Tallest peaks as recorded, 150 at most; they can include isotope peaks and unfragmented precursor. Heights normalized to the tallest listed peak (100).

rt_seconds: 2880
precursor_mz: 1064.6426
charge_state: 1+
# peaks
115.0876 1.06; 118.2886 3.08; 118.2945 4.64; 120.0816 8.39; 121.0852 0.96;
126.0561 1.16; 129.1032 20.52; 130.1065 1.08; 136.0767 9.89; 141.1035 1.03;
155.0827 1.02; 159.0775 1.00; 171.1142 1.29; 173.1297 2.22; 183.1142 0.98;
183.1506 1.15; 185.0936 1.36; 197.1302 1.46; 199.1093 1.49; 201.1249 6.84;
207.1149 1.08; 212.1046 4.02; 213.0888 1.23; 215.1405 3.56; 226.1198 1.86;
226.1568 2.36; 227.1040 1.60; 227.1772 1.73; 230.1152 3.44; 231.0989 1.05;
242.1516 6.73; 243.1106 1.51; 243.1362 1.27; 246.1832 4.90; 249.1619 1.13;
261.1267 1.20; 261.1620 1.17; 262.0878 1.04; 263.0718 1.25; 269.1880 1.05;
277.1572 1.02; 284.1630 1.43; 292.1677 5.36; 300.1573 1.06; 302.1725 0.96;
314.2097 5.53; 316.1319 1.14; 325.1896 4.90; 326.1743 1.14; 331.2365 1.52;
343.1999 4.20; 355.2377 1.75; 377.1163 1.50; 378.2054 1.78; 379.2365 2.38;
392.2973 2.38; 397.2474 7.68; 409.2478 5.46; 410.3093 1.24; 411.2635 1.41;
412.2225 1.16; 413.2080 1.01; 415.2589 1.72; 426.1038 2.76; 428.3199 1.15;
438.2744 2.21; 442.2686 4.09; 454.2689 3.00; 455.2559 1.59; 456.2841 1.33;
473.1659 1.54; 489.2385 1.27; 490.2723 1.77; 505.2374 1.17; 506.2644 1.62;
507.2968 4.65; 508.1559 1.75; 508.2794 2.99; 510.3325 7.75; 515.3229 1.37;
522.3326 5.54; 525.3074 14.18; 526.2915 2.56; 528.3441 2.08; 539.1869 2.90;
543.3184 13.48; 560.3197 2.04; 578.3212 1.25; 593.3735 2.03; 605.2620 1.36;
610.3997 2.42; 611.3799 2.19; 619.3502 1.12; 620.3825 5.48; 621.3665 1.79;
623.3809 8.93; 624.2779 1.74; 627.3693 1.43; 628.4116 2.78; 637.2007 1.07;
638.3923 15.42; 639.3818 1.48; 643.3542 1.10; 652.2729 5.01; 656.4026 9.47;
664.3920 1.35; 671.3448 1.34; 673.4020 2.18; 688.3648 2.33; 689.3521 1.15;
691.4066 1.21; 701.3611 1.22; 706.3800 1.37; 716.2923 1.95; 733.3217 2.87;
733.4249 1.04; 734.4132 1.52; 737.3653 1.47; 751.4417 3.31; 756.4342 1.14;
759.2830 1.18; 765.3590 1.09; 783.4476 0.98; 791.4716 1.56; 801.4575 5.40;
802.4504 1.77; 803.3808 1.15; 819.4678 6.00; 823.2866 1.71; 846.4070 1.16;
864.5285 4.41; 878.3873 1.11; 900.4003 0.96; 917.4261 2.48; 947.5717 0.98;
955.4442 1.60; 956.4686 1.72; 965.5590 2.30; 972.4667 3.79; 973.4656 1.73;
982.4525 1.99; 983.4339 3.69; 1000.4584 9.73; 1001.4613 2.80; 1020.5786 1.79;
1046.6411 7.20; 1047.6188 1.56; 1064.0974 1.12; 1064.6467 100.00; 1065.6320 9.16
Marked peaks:
246.1832,y2
409.2478,y3
522.3326,y4
623.3809,y5
751.4417,y6
864.5285,y7
201.1249,b2
314.2097,b3
442.2686,b4
543.3184,b5
656.4026,b6
819.4678,b7
947.5717,b8
733.4249,y6-18
734.4132,y6-17
525.3074,b5-18
526.2915,b5-17
638.3923,b6-18
639.3818,b6-17
801.4575,b7-18
173.1297,a2
515.3229,a5
628.4116,a6
791.4716,a7
1046.6411,precursor-18
1047.6188,precursor-17
1064.6467,precursor
325.1896,internal LQT-18
343.1999,internal LQT
355.2377,internal LLQ
378.2054,internal TLY
456.2841,internal LLQT
506.2644,internal QTLY
136.0767,Y immonium
Proposed peptides:
* SLLQTLYKV - 99%
Modified residues: none
Bonds covered: 7 of 8
Protein: Ran GTPase-activating protein 1 (RANGAP1, P46060)
Organism: Homo sapiens
Neutral mass: 1063.635 Da
Residues the ladder does not order: S1-L2

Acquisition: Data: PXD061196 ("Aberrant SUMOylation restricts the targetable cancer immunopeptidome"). Sampled organism(s): Homo sapiens. Sample conditions: strain: Karpas-1106P; material: cells (cell line); health: primary mediastinal large B-cell lymphoma; extract: HLA class-I bound peptides (W6/32 immunopurification). There was no protease digestion in this experiment. How were the spectra acquired? On Q Exactive, using HCD.